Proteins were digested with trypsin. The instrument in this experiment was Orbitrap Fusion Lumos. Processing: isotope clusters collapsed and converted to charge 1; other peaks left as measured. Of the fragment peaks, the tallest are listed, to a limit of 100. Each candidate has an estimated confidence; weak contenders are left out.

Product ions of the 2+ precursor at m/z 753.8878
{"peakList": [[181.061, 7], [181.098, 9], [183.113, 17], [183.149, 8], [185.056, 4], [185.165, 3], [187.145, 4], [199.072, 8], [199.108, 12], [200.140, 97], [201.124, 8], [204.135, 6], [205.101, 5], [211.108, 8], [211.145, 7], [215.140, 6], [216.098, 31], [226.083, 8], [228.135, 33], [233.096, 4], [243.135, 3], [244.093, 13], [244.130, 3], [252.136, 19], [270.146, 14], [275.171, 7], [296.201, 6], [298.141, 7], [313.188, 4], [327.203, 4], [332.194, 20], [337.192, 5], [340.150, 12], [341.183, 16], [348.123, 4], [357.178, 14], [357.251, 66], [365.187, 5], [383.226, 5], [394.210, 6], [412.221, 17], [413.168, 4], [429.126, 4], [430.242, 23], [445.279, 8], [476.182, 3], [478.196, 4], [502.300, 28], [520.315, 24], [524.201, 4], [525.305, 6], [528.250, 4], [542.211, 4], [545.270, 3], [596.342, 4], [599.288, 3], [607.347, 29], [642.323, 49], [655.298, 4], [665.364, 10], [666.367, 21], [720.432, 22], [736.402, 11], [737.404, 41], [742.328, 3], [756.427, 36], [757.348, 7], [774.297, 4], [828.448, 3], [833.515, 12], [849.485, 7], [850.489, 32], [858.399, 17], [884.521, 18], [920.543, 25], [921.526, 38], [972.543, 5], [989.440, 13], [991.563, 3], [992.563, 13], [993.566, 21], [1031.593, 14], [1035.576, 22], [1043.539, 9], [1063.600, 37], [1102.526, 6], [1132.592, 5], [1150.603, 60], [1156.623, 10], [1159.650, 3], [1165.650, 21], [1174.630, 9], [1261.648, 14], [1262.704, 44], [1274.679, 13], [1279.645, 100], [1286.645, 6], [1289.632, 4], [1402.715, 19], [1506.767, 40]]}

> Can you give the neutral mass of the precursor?
In daltons, 1505.761, from (m/z − 1.00728) × 2.

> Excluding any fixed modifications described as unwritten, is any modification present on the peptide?
No, none to report.

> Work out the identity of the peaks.
200.140 = a2, 211.108 = b2-NH3, 228.135 = b2, 340.150 = b3-NH3, 357.178 = b3, 357.251 = y3, 502.300 = y4-H2O, 520.315 = y4, 607.347 = y5, 720.432 = y6, 833.515 = y7, 920.543 = y8, 1035.576 = y9, 1132.592 = y10-H2O, 1150.603 = y10, 1279.645 = y11, 1506.767 = prec

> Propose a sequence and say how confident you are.
NLEDDSLLSYPIK
Probability correct: 99%
Alternative assignments: none found

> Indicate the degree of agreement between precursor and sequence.
Calculated m/z 753.8879 implies an error of -0.2 ppm.

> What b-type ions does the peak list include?
b2 and b3.

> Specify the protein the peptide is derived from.
26S proteasome regulatory subunit RPN12 (RPN12, P32496), residues 135 to 147.